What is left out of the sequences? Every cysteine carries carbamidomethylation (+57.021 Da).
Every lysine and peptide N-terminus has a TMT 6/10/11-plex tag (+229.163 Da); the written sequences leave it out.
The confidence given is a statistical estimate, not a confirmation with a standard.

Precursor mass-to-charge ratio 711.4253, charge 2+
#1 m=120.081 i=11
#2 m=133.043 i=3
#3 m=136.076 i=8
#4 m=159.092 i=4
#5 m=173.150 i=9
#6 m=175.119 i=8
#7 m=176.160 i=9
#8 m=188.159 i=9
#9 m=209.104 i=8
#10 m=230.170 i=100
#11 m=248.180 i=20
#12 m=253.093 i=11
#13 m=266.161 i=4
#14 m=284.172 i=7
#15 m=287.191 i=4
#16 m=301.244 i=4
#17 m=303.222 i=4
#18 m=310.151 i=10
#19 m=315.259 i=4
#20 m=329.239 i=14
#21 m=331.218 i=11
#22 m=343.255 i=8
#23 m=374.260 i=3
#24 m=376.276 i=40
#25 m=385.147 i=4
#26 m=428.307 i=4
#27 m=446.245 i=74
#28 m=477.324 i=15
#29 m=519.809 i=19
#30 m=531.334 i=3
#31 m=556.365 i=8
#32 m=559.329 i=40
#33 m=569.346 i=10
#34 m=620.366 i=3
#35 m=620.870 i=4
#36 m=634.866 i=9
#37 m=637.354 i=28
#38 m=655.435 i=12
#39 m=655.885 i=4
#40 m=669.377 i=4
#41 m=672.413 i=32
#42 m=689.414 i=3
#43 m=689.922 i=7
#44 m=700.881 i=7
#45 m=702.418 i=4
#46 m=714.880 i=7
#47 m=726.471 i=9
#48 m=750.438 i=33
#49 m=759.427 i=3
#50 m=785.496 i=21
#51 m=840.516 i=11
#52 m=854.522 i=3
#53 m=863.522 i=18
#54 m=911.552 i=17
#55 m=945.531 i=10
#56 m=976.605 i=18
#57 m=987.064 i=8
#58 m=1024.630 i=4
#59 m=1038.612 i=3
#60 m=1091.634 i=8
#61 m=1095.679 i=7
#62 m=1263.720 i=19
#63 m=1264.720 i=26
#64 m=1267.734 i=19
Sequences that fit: {"TDLLLCTK": 0.99}
Molecular formula: C57[13C]8H114N12[15N]2O18S | Error: -0.3 ppm | Bonds covered: 7 of 7 | Protein match: Breakpoint cluster region protein (BCR, P11274) | Protein positions: 732-739 | Protein's organism: Homo sapiens
Ion assignments:
133.043	immonium C(cam)
230.170	cleaved tag
303.222	a(1)
331.218	b(1)
376.276	y(1)
446.245	b(2)
477.324	y(2)
531.334	a(3)
559.329	b(3)
637.354	y(3)
672.413	b(4)
702.418	p-H2O++
750.438	y(4)
785.496	b(5)
863.522	y(5)
945.531	b(6)
976.605	y(6)
1091.634	y(7)

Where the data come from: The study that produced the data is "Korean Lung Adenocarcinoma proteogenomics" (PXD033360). The origin of the sample is Homo sapiens. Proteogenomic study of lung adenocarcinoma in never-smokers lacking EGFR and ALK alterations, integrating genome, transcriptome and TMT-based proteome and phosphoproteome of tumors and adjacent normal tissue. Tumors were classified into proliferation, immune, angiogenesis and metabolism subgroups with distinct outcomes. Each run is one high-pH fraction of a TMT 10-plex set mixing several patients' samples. Experimental condition: material: lung tissue; clinical group: never-smoker lung adenocarcinoma without EGFR or ALK alteration; extract: tryptic peptides, high-pH reversed-phase fraction, global proteome; fraction: 16. The enzyme used for digestion was trypsin. Spectra were recorded on Q Exactive using HCD fragmentation.